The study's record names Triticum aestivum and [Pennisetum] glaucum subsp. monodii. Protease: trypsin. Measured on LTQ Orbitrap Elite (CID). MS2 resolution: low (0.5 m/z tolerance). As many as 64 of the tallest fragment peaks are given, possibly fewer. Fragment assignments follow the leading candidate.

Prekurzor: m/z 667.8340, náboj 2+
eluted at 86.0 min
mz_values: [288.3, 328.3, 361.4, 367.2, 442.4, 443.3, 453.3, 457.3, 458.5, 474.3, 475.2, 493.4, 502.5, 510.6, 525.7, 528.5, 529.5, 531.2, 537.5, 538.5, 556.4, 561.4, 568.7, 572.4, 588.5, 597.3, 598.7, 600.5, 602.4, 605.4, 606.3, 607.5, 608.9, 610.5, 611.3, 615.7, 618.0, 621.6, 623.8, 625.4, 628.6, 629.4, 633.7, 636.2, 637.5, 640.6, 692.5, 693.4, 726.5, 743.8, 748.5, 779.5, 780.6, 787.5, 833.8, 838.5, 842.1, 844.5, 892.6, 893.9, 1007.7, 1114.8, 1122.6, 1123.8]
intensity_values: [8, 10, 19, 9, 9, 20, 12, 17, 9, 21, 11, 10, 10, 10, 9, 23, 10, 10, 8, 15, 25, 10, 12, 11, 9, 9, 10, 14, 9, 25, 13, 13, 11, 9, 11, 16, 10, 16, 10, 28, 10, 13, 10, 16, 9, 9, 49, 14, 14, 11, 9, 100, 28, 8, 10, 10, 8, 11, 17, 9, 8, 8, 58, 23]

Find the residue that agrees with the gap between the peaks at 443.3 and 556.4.
Delta = 113.1; match: leucine or isoleucine (L/I) (residue mass 113.1).

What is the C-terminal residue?
Arginine [R].

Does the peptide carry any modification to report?
Nope.

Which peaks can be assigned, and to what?
361.4  y3
474.3  y4
605.4  y5
692.5  y6
779.5  y7
892.6  y8
1007.7  y9
1122.6  y10
328.3  b3
443.3  b4
556.4  b5
625.4  b6-H2O
606.3  y5 M+1
693.4  y6 M+1
780.6  y7 M+1

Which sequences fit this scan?
LVDDISSMIADR
Confidence in the match: 0.99

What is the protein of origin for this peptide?
t-SNARE coiled-coil homology domain-containing protein (LOC123102345, A0A3B6MLN0, Triticum aestivum), residues 18 to 29.

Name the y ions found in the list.
y3, y4, y5, y6, y7, y8, y9 and y10.

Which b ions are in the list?
b3, b4 and b5.